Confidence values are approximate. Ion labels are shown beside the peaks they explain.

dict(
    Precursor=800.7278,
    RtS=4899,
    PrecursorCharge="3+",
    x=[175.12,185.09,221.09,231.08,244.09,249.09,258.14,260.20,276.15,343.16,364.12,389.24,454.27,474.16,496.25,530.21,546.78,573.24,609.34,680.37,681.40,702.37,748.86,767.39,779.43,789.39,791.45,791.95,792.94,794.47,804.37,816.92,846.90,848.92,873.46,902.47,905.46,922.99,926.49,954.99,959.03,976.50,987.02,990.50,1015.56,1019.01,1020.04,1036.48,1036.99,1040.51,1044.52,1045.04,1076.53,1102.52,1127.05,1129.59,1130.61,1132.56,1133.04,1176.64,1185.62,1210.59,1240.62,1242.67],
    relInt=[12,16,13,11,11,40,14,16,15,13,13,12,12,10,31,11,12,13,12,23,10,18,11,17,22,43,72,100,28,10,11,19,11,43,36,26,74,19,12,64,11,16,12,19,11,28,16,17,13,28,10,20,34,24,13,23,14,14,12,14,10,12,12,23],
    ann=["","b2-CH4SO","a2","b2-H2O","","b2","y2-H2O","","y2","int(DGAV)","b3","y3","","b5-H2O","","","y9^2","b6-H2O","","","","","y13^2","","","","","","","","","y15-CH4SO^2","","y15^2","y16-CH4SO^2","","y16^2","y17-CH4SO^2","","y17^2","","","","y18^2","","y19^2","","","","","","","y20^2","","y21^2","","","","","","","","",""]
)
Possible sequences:
1. M(ox)TDGAVLVTTSTDRDM(ox)ITALEK 0.90
PTMs: oxidation on M1 and oxidation on M16 | Bonds covered: 11 of 21 | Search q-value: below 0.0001 | Source protein: Pyruvate kinase (BATR1942_12375, A0ABM5M011) | Stretches of unproven order: V8-T9, T10-D13, R14-A19, E21-K22

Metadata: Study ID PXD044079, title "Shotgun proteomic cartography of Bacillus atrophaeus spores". organism=Bacillus atrophaeus ATCC 9372. The sample: strain: ATCC 9372; material: spores; extract: SDS-PAGE single band, trypsin digest. Proteins were cut into peptides with trypsin. The mass spectrometer was Q Exactive HF.